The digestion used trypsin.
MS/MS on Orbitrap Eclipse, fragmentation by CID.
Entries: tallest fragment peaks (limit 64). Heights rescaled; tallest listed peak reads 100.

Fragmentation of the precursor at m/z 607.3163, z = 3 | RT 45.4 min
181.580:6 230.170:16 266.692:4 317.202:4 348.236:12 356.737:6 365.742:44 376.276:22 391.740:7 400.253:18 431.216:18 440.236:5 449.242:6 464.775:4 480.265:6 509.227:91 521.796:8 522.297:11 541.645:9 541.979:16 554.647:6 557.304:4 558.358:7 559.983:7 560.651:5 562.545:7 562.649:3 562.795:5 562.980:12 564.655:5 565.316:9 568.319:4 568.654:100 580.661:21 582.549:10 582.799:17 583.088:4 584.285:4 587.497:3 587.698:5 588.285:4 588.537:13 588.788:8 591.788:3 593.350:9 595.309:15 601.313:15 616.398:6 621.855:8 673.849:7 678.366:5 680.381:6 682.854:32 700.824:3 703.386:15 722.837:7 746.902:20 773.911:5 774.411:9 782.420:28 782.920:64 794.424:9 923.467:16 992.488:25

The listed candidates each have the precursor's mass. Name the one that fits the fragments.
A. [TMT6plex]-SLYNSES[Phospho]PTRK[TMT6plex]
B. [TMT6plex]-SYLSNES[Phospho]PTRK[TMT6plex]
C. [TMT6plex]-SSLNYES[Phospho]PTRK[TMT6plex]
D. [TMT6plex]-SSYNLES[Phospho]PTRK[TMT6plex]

B
Series b and y, matched ions: 9 for A, 11 for B, 8 for C and 8 for D.

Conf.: very high, 98%
Peaks accounted for: 376.276 = y1; 266.692 = y2²⁺; 365.742 = y4²⁺; 449.242 = y5²⁺; 317.202 = b1; 480.265 = b2; 593.350 = b3; 680.381 = b4; 794.424 = b5; 923.467 = b6; 722.837 = b10²⁺; 616.398 = y3-NH3; 356.737 = y4-H2O²⁺; 400.253 = y5-H3PO4²⁺; 440.236 = y5-H2O²⁺; 464.775 = y6-H3PO4²⁺; 521.796 = y7-H3PO4²⁺; 565.316 = y8-H3PO4²⁺; 621.855 = y9-H3PO4²⁺; 703.386 = y10-H3PO4²⁺; 992.488 = b7-H3PO4; 673.849 = b10-H3PO4²⁺; 601.313 = precursor-H2O³⁺; 230.170 = tag ion